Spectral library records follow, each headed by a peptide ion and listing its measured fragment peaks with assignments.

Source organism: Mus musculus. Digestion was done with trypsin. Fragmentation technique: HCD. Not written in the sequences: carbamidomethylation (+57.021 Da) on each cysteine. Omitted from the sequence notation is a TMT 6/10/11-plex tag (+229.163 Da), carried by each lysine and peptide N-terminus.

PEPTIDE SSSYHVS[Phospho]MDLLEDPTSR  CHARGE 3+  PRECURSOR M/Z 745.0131
101.072:3;
102.056:8 = imm E;
110.072:100 = imm H;
112.087:4 = imm R-NH3;
115.087:2;
120.081:10;
136.076:20 = imm Y;
158.092:4 = y1-NH3;
159.092:2;
167.082:6;
171.113:2 = int PT-CO;
173.150:2;
175.119:18 = y1;
181.097:5 = int PT-H2O;
185.092:2;
199.108:4 = int PT;
201.087:2;
226.119:2;
230.171:19 = cleaved tag;
243.109:2;
248.181:10;
257.171:2;
280.166:2;
317.202:5 = b1;
338.183:2;
376.277:9;
382.200:5;
396.199:24 = b5++;
409.231:2;
442.242:7 = y4-H2O;
443.225:7 = y4-NH3;
445.732:6 = b6++;
460.252:72 = y4;
480.244:25 = b7-H3PO4++;
491.267:17 = b3;
507.764:8;
531.766:5;
542.315:7;
575.279:5 = y5;
603.278:47 = b9-H3PO4++;
613.384:2;
624.313:2;
626.336:14 = a4;
636.318:5 = b4-H2O;
641.386:12;
645.821:8;
652.265:12 = b9++;
654.330:57 = b4;
659.820:8 = b10-H3PO4++;
688.389:3;
704.321:7 = y6;
712.346:3 = precursor-H3PO4+++;
754.466:3;
757.412:2;
761.409:2;
763.392:5 = a5;
791.390:12 = b5;
817.406:8 = y7;
838.396:2 = b13-H3PO4++;
930.495:10 = y8;
1045.511:5 = y9;
1176.550:2 = y10;
1245.583:11 = y11-H3PO4;
1344.643:5 = y12-H3PO4
Probability correct: 0.99

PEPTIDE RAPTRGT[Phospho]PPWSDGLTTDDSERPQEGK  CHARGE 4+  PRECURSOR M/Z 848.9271
112.088:6 = imm R-NH3;
115.087:5;
125.071:5;
159.092:11 = imm W;
176.160:4;
226.119:4;
230.171:29 = cleaved tag;
256.145:5;
284.141:5;
291.223:4;
344.250:7;
376.276:5 = y1;
385.248:6;
386.273:9 = b1;
394.230:4 = y5++;
406.260:5 = b5++;
433.299:12 = y2;
434.770:3 = b6++;
440.282:5 = b2-NH3;
454.277:5;
467.776:35;
472.281:4 = y6++;
476.290:100 = b7-H3PO4++;
516.304:5;
562.342:7 = y3;
580.319:26 = y8++;
583.252:6 = int PPWSD;
629.324:3 = y9-NH3++;
637.832:11 = y9++;
638.333:11 = y9++ iso1;
725.363:3;
745.868:3 = y11++;
767.408:5 = b12-H3PO4++;
767.910:9 = b12-H3PO4++ iso1;
776.916:4;
782.382:8;
787.454:18 = y5;
796.393:4 = y12++;
796.895:8;
800.426:3;
813.925:7;
818.425:5;
820.427:17;
820.675:25;
824.681:6;
824.931:94;
825.177:10;
829.185:5;
829.434:38;
881.447:11 = y14++;
881.949:16 = y14++ iso1;
934.545:8;
951.571:18 = b7-H3PO4;
982.477:5 = y16++;
1041.190:5;
1046.864:6;
1069.037:4;
1076.022:5;
1124.542:10;
1159.630:4 = y8;
1164.065:4 = y19-NH3++;
1172.573:6 = y19++;
1173.073:12 = y19++ iso1;
1274.654:3 = y9
Probability correct: 0.99